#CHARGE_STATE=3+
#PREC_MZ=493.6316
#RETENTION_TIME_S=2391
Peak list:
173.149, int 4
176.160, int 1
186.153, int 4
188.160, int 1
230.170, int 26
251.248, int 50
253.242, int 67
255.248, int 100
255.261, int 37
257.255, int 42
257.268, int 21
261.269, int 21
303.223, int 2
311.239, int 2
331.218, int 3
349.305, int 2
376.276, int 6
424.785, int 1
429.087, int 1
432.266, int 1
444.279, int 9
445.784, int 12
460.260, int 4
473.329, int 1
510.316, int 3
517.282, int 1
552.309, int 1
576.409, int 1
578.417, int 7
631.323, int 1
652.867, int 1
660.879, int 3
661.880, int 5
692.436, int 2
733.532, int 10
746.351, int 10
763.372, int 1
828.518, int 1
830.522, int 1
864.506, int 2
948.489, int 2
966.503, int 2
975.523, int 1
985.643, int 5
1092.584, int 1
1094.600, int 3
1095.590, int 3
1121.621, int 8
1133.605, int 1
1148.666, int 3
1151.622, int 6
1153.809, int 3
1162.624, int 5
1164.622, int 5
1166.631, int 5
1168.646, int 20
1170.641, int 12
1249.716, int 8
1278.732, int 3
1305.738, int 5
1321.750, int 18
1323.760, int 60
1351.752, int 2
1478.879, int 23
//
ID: (tmt)-TEGNDK(tmt)K(tmt) (90%)
Monoisotopic mass: 1477.8709 Da; Mass error: +1.4 ppm; Matched intensity: 14%; Backbone bonds with an ion: 6 of 6; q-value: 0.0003
Peak identities:
230.170: intact tag
303.223: a(1)
331.218: b(1)
376.276: y(1)
424.785: y(3) 2+
432.266: a(2)
460.260: b(2)
510.316: y(5) 2+
517.282: b(3)
552.309: b(6) 2+
631.323: b(4)
733.532: y(2)
746.351: b(5)
1148.666: y(6)
1478.879: prec

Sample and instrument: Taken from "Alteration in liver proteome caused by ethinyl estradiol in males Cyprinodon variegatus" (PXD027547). This sample is of Cyprinodon variegatus origin. For digestion, trypsin was used. Data were collected on LTQ Orbitrap Elite.